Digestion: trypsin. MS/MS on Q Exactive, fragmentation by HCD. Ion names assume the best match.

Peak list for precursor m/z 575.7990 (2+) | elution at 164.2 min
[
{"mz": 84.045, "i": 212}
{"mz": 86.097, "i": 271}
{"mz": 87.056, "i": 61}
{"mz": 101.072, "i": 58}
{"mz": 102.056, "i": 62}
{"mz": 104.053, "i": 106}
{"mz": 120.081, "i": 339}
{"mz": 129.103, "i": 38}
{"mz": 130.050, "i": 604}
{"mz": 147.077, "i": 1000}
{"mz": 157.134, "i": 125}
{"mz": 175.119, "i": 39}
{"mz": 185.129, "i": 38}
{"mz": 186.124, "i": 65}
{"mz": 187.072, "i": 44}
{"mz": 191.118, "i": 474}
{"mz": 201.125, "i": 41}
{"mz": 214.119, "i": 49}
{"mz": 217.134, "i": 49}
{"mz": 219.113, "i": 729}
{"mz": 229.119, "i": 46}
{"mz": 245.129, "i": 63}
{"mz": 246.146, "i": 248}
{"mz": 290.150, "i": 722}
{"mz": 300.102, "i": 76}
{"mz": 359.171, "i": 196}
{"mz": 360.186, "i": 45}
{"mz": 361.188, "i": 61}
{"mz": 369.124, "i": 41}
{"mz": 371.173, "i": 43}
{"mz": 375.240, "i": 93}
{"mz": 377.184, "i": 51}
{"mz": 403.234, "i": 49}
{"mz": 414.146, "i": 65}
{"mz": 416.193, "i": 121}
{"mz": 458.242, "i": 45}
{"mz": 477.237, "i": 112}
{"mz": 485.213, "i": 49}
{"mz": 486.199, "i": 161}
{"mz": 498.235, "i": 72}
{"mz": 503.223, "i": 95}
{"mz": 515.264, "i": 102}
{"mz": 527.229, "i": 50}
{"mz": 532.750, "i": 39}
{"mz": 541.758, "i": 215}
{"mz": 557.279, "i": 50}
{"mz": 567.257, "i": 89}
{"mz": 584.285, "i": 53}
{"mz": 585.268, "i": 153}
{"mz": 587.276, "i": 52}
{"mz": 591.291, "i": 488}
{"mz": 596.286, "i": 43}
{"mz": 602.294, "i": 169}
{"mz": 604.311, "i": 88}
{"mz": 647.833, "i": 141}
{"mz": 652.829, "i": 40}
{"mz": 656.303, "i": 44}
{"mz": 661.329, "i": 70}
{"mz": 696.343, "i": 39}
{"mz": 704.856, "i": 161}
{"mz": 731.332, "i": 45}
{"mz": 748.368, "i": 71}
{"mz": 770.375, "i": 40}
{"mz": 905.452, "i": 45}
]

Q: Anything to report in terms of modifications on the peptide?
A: No, none to report.

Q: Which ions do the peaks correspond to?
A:
m/z 147.077: y1 +Q
m/z 246.146: y2 +V
m/z 360.186: y3 +N
m/z 604.311: y5 +PF
m/z 661.329: y6 +G
m/z 748.368: y7 +S
m/z 219.113: b2 +AF
m/z 290.150: b3 +A
m/z 403.234: b4 +I
m/z 905.452: b9
m/z 130.050: y1-NH3
m/z 229.119: y2-NH3
m/z 731.332: y7-NH3
m/z 191.118: a2
m/z 375.240: a4
m/z 157.134: internal AI-CO
m/z 185.129: internal AI
m/z 186.124: internal NV-CO
m/z 201.125: internal IS
m/z 214.119: internal NV
m/z 217.134: internal PF-CO
m/z 245.129: internal PF
m/z 359.171: internal PFN
m/z 361.188: internal FNV
m/z 416.193: internal GPFN
m/z 458.242: internal PFNV
m/z 84.045: imm. Q-NH3
m/z 86.097: imm. L/I
m/z 87.056: imm. N
m/z 101.072: imm. Q
m/z 120.081: imm. F

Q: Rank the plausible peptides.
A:
  AFAISGPFNVQ	confident

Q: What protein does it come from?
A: Carbamoyl-phosphate synthase [ammonia], mitochondrial (Cps1, Q8C196), residues 1233 to 1243.

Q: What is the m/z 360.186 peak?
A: m/z 360.186 corresponds to y3, i.e. the last 3 residues (NVQ), charge 1+.

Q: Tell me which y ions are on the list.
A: y1, y2, y3, y5, y6 and y7.